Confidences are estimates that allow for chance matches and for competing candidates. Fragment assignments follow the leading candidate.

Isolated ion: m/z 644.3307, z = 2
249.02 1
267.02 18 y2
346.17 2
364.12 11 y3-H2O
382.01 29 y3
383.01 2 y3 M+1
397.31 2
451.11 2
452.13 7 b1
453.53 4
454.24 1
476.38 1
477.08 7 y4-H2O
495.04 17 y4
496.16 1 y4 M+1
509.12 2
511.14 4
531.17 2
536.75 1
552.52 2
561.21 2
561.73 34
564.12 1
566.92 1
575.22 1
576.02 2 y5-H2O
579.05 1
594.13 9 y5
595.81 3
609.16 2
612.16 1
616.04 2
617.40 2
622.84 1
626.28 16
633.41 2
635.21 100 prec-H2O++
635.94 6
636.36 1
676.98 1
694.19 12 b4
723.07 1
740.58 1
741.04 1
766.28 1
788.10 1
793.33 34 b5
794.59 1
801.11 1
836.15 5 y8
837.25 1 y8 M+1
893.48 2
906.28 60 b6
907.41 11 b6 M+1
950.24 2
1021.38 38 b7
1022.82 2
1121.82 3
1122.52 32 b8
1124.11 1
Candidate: (+304.21)-FGGQVLDTM(+15.99) (99%)
Modifications: a TMTpro tag on the N-terminus and oxidation on M9 | Theoretical neutral mass: 1286.6501 Da | Error: -2.5 ppm | Share of listed intensity explained: 77% | Order not shown by the fragments: G2-Q4

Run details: Sample origin: Bacillus phage SPO1. The sample: material: phage-infected cell lysate; extract: soluble protein after heat treatment (PISA); multiplexed conditions: buffer control, 3′3′-cGAMP 200 µM, 3′3′-cGG 200 µM; heat gradient 48–58 °C. Protease: trypsin. The spectra come from Orbitrap Eclipse, and fragmentation was by CID. The fragment scans are low resolution (about ±0.5 m/z).